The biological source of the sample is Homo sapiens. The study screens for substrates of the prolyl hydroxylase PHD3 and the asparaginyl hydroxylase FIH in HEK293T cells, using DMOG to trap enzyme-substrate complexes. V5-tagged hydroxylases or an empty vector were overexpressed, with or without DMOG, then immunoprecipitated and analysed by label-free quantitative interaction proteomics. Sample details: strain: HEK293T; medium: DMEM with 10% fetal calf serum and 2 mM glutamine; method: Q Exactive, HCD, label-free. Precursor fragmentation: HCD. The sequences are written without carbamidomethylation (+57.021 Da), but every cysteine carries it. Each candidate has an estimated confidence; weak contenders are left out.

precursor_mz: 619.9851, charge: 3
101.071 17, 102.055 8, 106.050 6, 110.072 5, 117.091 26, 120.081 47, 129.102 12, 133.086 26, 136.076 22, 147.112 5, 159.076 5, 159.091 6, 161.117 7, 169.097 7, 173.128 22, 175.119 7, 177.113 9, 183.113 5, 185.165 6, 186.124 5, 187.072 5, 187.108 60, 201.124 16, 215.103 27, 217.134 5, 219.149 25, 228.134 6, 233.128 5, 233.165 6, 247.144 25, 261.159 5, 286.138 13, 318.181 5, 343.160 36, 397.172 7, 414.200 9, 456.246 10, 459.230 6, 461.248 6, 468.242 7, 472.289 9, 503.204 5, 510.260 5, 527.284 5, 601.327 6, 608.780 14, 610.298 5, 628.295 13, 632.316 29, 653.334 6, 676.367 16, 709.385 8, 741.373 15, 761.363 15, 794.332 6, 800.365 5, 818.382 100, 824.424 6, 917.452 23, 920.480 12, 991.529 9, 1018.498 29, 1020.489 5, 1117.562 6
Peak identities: 818.382: y7, 187.108: a2, 343.160: b3, 632.316: y5, 1018.498: y9, 215.103: b2, 917.452: y8, 101.071: imm. Q, 201.124: y2-H2O, 761.363: y6, 741.373: b7, 628.295: b6, 286.138: int. IGD, 456.246: b4, 472.289: y4, 414.200: int. QIGD, 102.055: imm. E, 459.230: y8++, 106.050: y1, 1117.562: y10, 228.134: y4-NH3++, 159.076: int. GE-CO, 800.365: y7-H2O, 503.204: int. GECR, 187.072: int. GE
Suggested sequence: DVQIGDIVTVGECRPLS (0.99)
Modified residues: only the fixed ones
Formula: C78H132N22O28S
Bonds covered: 12 of 16
Protein: Small ribosomal subunit protein uS17 (RPS11, P62280)
Residues: 119-135
Organism: Homo sapiens